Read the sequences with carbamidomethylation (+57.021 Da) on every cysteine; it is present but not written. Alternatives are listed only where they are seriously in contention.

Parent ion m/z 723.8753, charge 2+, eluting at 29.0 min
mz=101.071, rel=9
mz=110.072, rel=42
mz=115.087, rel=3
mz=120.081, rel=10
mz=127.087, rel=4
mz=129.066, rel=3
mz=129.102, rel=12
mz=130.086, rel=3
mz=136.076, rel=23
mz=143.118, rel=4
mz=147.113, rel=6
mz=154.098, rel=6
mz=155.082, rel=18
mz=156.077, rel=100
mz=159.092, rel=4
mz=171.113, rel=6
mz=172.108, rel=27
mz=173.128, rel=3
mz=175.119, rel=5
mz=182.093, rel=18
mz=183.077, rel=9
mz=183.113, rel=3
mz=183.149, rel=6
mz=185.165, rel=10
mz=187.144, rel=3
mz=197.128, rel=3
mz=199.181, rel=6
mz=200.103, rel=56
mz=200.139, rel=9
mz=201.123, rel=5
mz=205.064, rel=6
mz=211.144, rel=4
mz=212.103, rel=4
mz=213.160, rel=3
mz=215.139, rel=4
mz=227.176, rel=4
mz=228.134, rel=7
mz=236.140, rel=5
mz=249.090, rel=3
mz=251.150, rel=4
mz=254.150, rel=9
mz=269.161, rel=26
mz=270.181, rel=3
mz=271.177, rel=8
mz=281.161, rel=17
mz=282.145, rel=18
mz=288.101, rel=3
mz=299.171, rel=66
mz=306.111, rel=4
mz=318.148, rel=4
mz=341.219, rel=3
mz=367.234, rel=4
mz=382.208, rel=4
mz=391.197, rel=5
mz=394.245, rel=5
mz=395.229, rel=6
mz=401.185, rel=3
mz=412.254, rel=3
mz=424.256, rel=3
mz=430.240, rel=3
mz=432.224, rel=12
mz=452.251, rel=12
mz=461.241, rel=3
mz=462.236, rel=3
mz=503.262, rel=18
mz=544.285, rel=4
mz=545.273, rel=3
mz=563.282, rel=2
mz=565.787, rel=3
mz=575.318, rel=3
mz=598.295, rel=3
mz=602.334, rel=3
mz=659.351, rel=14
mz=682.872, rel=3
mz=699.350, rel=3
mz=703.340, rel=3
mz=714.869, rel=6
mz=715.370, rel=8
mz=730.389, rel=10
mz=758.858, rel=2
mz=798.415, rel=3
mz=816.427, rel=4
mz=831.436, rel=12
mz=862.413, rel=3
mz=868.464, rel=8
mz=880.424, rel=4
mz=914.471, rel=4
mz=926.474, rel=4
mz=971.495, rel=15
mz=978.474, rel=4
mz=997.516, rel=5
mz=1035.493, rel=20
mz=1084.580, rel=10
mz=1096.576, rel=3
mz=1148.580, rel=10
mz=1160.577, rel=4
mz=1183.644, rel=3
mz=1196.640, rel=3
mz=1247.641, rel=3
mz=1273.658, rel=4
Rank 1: QAVLGM(+15.99)TAGVAYIH
Confidence in the match: 99%
Mods: oxidation on M6 | Chemical formula: C64H103N17O19S | Calculated monoisotopic mass: 1445.7337 Da | Precursor error: +1.6 ppm | Intensity explained: 76% | Bonds covered: 12 of 13 | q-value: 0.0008 | Protein match: Uncharacterized protein (COPRO5265_1216, B5Y9S5) | Protein's organism: Coprothermobacter proteolyticus | Precursor neutral mass: 1445.736 Da | Cleavage: one end was not made by the enzyme | Order not shown by the fragments: Q1-A2
Ion assignments:
156.077	y1
299.171	b3
200.103	b2
110.072	Imm-H
172.108	a2
269.161	y2
136.076	Imm-Y
1035.493	y10
282.145	b3-17
503.262	y4
182.093	b2-18
281.161	b3-18
971.495	y10-64
659.351	y6
452.251	b5-17
432.224	y3
831.436	y8
185.165	internal VL-28
730.389	y7
1084.580	y11-64
1148.580	y11
101.071	a1
183.077	b2-17
715.370	p-18^2 isotope
271.177	a3
228.134	internal AGV
395.229	b4-17
714.869	p-18^2
205.064	internal GM(+15.99)
171.113	internal AV
997.516	b11-18
391.197	internal GVAY
394.245	b4-18
143.118	internal AV-28
1160.577	b12-18
251.150	y2-18
926.474	b10-18
318.148	internal LGM(+15.99)
306.111	internal GM(+15.99)T
914.471	y9-64
978.474	y9
1273.658	b13-18
602.334	y5
249.090	internal M(+15.99)T
213.160	internal VL
288.101	internal GM(+15.99)T-18
412.254	b4
699.350	b7-18
1183.644	y12-64
1247.641	y12
129.066	internal AG
565.787	y11-18^2
270.181	internal VLG
341.219	internal AVLG

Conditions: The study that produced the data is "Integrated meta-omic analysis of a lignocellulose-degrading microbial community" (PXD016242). Sample details: organism: SEM1b microbial consortium (Ruminiclostridium thermocellum, Coprothermobacter proteolyticus, Methanothermobacter thermautotrophicus and others); material: cells from culture; medium: spruce cellulose medium; time: 38 h. Protein cleavage by trypsin. Spectra were recorded on Q Exactive using HCD fragmentation.